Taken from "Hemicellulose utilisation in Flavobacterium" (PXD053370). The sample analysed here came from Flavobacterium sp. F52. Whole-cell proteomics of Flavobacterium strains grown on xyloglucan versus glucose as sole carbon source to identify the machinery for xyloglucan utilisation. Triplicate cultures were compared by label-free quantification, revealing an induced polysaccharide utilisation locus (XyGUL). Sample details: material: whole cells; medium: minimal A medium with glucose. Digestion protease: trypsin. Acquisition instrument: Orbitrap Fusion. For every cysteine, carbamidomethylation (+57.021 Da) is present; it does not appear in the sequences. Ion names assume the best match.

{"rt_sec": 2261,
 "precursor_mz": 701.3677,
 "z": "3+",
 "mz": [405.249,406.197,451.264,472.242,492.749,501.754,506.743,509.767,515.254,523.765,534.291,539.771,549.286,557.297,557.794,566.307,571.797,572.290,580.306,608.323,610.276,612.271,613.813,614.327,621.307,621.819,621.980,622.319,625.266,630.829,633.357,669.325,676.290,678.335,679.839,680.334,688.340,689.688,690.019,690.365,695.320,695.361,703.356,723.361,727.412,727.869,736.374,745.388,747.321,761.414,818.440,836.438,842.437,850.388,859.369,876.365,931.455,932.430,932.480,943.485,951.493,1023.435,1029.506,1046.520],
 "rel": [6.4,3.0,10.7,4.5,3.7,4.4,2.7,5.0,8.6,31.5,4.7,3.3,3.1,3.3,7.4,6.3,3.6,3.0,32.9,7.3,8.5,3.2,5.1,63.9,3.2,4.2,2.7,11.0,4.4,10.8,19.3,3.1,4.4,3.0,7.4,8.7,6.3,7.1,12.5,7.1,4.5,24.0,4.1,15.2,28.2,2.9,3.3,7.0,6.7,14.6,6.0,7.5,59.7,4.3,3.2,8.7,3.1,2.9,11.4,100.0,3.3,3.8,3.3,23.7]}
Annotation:
  451.264 y3 +YLR
  614.327 y4 +Y
  727.412 y5 +I
  842.437 y6 +D
  943.485 y7 +T
  472.242 y7 2+
  405.249 b3 +KLY
  534.291 b4 +E
  633.357 b5 +V
  761.414 b6 +Q
  818.440 b7 +G
  932.480 b8 +N
  1046.520 b9 +N
  523.765 b9 2+
  580.306 b10 2+ +L
  630.829 b11 2+ +T
  688.340 b12 2+ +D
  515.254 b9-NH3 2+
  571.797 b10-NH3 2+
  621.819 b11-H2O 2+
  622.319 b11-NH3 2+
  736.374 b13-NH3 2+
  695.361 precursor-H2O 3+
  406.197 int. LYE
First choice: KLYEVQGNNLTDIYYLR 0.99
PTMs: none
Monoisotopic mass: 2101.0844 Da
Precursor error: -1.5 ppm
Intensity explained: 70%
Bonds covered: 12 of 16
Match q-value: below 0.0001
Precursor neutral mass: 2101.081 Da